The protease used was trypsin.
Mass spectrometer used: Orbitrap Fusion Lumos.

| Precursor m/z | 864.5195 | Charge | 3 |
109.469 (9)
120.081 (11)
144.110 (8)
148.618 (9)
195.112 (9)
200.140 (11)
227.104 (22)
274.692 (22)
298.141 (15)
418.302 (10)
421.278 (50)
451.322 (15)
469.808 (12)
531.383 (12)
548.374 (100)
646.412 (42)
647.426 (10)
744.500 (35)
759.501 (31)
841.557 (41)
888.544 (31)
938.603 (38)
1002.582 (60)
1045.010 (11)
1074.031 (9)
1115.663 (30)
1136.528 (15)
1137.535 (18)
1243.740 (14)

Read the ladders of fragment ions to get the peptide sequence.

With m/z 864.5195 and charge 3+, the precursor has a neutral mass of 2590.537 Da.

y series | from C-terminus | start H2O + H+ (19.018):
y1 451.322: +432.304 = K(+304.21)
y2 548.374: +97.052 = P
y4 744.500: +196.126 = maybe P + V; order not shown
y5 841.557: +97.057 = P
y6 938.603: +97.046 = P
Gap from the last y ion to MH+: 1652.94 = a stretch of undetermined residues

b ladder, starting at 1.007 for a proton, read from the N-terminus:
b1 418.302: +417.295 = L/I with the terminal +304.21
b2 531.383: +113.081 = L/I
b3 646.412: +115.029 = D
b4 759.501: +113.089 = L/I
b5 888.544: +129.043 = E
b6 1002.582: +114.038 = N
b7 1115.663: +113.081 = L/I
b8 1243.740: +128.077 = Q

Between the cleavages of b 1243.740 and y 938.603, by the precursor mass: 410.21 = a stretch of undetermined residues

That gives (tmtpro)-LLDLENLQ<410.21>PP<196.126>PK(tmtpro); these steps do not settle the rest. L stands for leucine or isoleucine, which have the same mass.

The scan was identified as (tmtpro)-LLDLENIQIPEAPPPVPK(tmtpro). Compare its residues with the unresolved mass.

410.21 = IPEA (calculated 410.217)
196.126 = PV (calculated 196.121)
Calculated mass 2590.523 Da; observed 2590.537 Da.

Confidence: 99%
Identified fragments: 195.112 int PP; 227.104 int PE; 274.692 y2²⁺; 298.141 int PEA; 418.302 b1; 421.278 y5²⁺; 451.322 y1; 469.808 y6²⁺; 531.383 b2; 548.374 y2; 646.412 b3; 744.500 y4; 759.501 b4; 841.557 y5; 888.544 b5; 938.603 y6; 1002.582 b6; 1115.663 b7; 1243.740 b8